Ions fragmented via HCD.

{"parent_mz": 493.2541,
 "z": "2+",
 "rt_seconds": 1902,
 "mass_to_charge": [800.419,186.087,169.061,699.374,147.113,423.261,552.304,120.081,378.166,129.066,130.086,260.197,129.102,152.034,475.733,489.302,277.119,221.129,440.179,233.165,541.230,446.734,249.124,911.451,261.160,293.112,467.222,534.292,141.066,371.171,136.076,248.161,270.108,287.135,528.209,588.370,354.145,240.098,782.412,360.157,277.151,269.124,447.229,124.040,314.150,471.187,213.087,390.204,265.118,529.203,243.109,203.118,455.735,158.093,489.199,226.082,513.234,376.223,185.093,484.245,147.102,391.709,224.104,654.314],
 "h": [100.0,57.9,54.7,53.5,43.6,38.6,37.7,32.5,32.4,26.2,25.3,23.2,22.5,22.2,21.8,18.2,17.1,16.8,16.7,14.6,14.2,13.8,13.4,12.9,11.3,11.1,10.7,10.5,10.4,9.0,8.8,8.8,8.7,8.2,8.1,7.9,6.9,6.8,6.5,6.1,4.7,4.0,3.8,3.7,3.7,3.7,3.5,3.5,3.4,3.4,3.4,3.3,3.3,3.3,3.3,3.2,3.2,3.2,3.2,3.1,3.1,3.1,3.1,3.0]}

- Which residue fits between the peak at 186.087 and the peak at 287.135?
  Subtraction gives 101.048, which matches the residue mass of threonine (T) (101.048).

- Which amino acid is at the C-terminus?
  K, that is, lysine.

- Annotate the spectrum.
  m/z 147.113: y1
m/z 260.197: y2
m/z 423.261: y3
m/z 552.304: y4
m/z 699.374: y5
m/z 800.419: y6
m/z 186.087: b2
m/z 287.135: b3
m/z 129.102: y1-H2O
m/z 130.086: y1-NH3
m/z 534.292: y4-H2O
m/z 782.412: y6-H2O
m/z 391.709: y6-H2O^2
m/z 911.451: y7-NH3
m/z 455.735: y7-H2O^2
m/z 169.061: b2-NH3
m/z 269.124: b3-H2O
m/z 270.108: b3-NH3
m/z 158.093: a2
m/z 484.245: prec-H2O^2
m/z 221.129: int TF-CO
m/z 249.124: int TF
m/z 265.118: int EY-CO
m/z 277.119: int FE
m/z 293.112: int EY
m/z 360.157: int TFE-H2O
m/z 378.166: int TFE
m/z 440.179: int FEY
m/z 541.230: int TFEY
m/z 120.081: imm(F)
m/z 136.076: imm(Y)

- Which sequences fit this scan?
  GQTFEYLK (99%)

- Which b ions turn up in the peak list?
  b2 and b3.

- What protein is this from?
  VIP36-like protein (LMAN2L, Q9H0V9), residues 45 to 52.

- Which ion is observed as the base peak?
  The ion observed at m/z 800.419 is y6. It represents the last 6 residues (TFEYLK), charge 1+.